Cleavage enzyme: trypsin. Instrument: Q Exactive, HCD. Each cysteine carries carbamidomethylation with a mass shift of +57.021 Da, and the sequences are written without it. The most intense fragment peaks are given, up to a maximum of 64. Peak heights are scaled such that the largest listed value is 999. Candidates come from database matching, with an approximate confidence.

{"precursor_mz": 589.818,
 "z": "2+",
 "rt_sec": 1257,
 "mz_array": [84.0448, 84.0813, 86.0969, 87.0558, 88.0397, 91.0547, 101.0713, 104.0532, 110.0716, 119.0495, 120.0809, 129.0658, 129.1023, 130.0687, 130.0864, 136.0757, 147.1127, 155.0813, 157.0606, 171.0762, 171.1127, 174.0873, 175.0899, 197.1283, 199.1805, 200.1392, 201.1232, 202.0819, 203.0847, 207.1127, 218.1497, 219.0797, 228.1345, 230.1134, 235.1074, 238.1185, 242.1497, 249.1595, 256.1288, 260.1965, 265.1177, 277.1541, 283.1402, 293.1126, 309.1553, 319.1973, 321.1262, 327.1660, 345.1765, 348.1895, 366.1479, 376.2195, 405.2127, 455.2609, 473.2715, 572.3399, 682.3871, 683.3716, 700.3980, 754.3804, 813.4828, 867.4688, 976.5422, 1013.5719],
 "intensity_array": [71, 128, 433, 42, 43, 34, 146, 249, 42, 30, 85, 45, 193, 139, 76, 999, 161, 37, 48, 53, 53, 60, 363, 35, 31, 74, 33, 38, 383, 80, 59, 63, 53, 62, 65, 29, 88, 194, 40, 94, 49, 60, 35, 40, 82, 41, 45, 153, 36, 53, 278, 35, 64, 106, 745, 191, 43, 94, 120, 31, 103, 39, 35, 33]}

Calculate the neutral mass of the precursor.
Taking the proton mass 1.00728 off the m/z and then multiplying by 2 gives 1177.621 Da.

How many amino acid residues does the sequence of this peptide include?
Length: 11 residues.

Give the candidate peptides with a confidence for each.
{"MAYLQVPGTAK": "almost certain"}

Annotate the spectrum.
- 84.0448: imm(Q-NH3)
- 84.0813: imm(K-NH3)
- 86.0969: imm(L/I)
- 101.0713: imm(Q)
- 104.0532: imm(M)
- 129.1023: y1-H2O
- 130.0864: y1-NH3
- 136.0757: imm(Y)
- 147.1127: y1
- 155.0813: int. PG
- 175.0899: a2
- 197.1283: int. VP
- 200.1392: y2-H2O
- 201.1232: y2-NH3
- 203.0847: b2
- 207.1127: int. AY-CO
- 218.1497: y2
- 228.1345: y5-H2O++
- 230.1134: int. GTA
- 235.1074: int. AY
- 238.1185: int. PGT-H2O
- 242.1497: int. LQ
- 249.1595: int. YL-CO
- 256.1288: int. PGT
- 277.1541: int. YL
- 319.1973: y3
- 327.1660: int. PGTA
- 348.1895: int. AYL
- 366.1479: b3
- 376.2195: y4
- 405.2127: int. YLQ
- 455.2609: y5-H2O
- 473.2715: y5
- 572.3399: y6
- 682.3871: y7-H2O
- 683.3716: y7-NH3
- 700.3980: y7
- 813.4828: y8
- 976.5422: y9

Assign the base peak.
The peak at m/z 136.0757 is assigned to imm(Y), which represents the immonium ion of tyrosine.

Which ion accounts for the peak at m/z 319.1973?
Peak at m/z 319.1973, assigned y3: the last 3 residues (TAK), charge 1+.